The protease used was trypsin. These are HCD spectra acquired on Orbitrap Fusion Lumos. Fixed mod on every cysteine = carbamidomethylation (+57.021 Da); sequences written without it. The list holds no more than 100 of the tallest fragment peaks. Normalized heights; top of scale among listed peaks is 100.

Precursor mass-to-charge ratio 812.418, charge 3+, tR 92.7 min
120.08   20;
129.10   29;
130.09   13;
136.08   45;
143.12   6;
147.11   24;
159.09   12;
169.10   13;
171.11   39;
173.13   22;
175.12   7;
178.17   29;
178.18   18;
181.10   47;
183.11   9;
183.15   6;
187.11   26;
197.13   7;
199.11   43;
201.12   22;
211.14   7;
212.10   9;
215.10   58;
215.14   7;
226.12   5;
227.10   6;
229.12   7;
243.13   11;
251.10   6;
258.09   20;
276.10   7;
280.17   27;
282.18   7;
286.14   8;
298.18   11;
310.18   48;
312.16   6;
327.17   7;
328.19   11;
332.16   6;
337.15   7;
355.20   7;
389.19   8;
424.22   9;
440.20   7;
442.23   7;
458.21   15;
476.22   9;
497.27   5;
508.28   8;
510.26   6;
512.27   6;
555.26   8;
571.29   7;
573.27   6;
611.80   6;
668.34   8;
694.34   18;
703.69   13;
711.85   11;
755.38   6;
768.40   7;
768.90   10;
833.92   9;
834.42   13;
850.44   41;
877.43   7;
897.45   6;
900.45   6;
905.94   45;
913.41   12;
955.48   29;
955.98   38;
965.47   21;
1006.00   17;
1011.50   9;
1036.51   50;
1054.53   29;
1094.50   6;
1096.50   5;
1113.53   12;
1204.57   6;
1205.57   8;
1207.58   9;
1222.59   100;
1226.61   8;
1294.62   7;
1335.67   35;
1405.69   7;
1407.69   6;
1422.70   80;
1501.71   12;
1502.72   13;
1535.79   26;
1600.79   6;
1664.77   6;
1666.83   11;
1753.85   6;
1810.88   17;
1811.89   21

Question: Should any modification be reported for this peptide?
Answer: No reportable modification.

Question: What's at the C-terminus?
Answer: K, that is, lysine.

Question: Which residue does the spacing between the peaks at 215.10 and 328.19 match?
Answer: The residue mass of leucine or isoleucine (L/I) is 113.08, which matches the gap of 113.09.

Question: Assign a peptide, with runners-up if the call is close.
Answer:
  VDLPTVGSMLSIWADRPSAEYK 99%

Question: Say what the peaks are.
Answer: y1-18 = 129.10, y1-17 = 130.09, imm Y = 136.08, y1 = 147.11, imm W = 159.09, PT-28 internal = 171.11, TV-28 internal = 173.13, PT-18 internal = 181.10, TV-18 internal = 183.11, LP-28 internal = 183.15, a2 = 187.11, PT internal = 199.11, TV internal = 201.12, LP internal = 211.14, b2 = 215.10, DL internal = 229.12, GSM-18 internal = 258.09, GSM internal = 276.10, PTV-18 internal = 280.17, PTV internal = 298.18, y2 = 310.18, b3 = 328.19, SML internal = 332.16, PTVG internal = 355.20, GSML internal = 389.19, PTVGS internal = 442.23, b5-18 = 508.28, y4 = 510.26, PTVGSM internal = 573.27, y10^2 = 611.80, y11^2 = 668.34, y6 = 694.34, y12^2 = 711.85, y13^2 = 768.40, y13^2+i = 768.90, y14^2 = 833.92, y14^2+i = 834.42, y7 = 850.44, y15^2 = 877.43, b9 = 900.45, y16^2 = 905.94, y17^2 = 955.48, y17^2+i = 955.98, y8 = 965.47, y18^2 = 1006.00, y9 = 1036.51, y19^2 = 1054.53, y10-18 = 1204.57, y10-17 = 1205.57, y10 = 1222.59, y11 = 1335.67, y12-17 = 1405.69, y12 = 1422.70, y13 = 1535.79, y14 = 1666.83, y15 = 1753.85, y16 = 1810.88, y16+i = 1811.89

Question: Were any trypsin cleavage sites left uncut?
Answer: None were missed.